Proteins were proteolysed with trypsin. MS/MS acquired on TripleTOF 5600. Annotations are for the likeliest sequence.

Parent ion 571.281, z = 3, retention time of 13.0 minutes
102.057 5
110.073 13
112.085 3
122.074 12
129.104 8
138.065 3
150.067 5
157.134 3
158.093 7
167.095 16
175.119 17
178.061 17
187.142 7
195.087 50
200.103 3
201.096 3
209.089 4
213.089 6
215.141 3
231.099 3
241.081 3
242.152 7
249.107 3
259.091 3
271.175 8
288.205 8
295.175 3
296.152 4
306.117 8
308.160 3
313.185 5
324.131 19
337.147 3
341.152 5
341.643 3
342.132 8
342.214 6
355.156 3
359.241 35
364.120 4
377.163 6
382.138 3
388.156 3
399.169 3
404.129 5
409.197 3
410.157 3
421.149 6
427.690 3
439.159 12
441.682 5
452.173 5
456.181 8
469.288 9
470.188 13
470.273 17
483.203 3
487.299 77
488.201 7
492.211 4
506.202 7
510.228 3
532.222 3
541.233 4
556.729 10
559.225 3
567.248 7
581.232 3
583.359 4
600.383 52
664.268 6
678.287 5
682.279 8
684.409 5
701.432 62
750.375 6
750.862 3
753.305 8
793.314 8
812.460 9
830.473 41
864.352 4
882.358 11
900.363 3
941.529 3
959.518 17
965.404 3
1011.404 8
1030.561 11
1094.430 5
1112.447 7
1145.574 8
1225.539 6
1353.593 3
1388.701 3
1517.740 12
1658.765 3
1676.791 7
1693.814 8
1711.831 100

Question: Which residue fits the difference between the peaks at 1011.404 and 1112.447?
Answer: That is a gap of 101.043, so it matches threonine (T) (residue mass 101.048).

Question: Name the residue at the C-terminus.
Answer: Arginine, i.e. R.

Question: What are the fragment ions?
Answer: 175.119 y(1), 288.205 y(2), 359.241 y(3), 487.299 y(4), 600.383 y(5), 701.432 y(6), 830.473 y(7), 959.518 y(8), 1030.561 y(9), 1145.574 y(10), 1388.701 y(12), 1517.740 y(13), 195.087 b(2), 324.131 b(3), 439.159 b(4), 567.248 b(5), 682.279 b(6), 341.643 b(6)^2, 753.305 b(7), 377.163 b(7)^2, 882.358 b(8), 441.682 b(8)^2, 1011.404 b(9), 506.202 b(9)^2, 1112.447 b(10), 556.729 b(10)^2, 1225.539 b(11), 1353.593 b(12), 158.093 y(1)-17, 271.175 y(2)-17, 342.214 y(3)-17, 469.288 y(4)-18, 470.273 y(4)-17, 583.359 y(5)-17, 684.409 y(6)-17, 812.460 y(7)-18, 750.375 y(13)-18^2, 750.862 y(13)-17^2, 306.117 b(3)-18, 421.149 b(4)-18, 664.268 b(6)-18, 864.352 b(8)-18, 1094.430 b(10)-18, 167.095 a(2), 1711.831 prec, 200.103 int QA, 213.089 int ET-18, 215.141 int TL, 231.099 int ET, 241.081 int EE-18, 242.152 int LQ, 259.091 int EE, 313.185 int LQA, 382.138 int HED, 488.201 int EDKD, 510.228 int HEDK, 110.073 H immonium

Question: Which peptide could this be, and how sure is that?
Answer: {"GHEDKDAEETLQALR": 0.99}